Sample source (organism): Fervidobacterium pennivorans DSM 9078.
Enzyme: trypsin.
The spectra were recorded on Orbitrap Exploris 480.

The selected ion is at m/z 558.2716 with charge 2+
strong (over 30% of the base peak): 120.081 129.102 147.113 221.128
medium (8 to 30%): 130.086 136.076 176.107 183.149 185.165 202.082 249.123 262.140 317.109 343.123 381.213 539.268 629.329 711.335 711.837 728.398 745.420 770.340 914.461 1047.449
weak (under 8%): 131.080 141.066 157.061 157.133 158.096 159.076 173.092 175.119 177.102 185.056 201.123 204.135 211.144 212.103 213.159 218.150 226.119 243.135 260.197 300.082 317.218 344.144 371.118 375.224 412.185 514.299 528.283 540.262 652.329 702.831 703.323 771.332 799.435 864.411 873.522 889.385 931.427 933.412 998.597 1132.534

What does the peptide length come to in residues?
Peptide length = 10 residues.

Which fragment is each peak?
147.113 y(1)
218.150 y(2)
381.213 y(3)
528.283 y(4)
629.329 y(5)
728.398 y(6)
799.435 y(7)
914.461 y(8)
202.082 b(2)
317.109 b(3)
129.102 y(1)-H2O
130.086 y(1)-NH3
201.123 y(2)-NH3
185.056 b(2)-NH3
300.082 b(3)-NH3
371.118 b(4)-NH3
412.185 internal TFY
120.081 imm(F)
136.076 imm(Y)

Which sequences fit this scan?
SNDAVTFYAK
How sure: 99%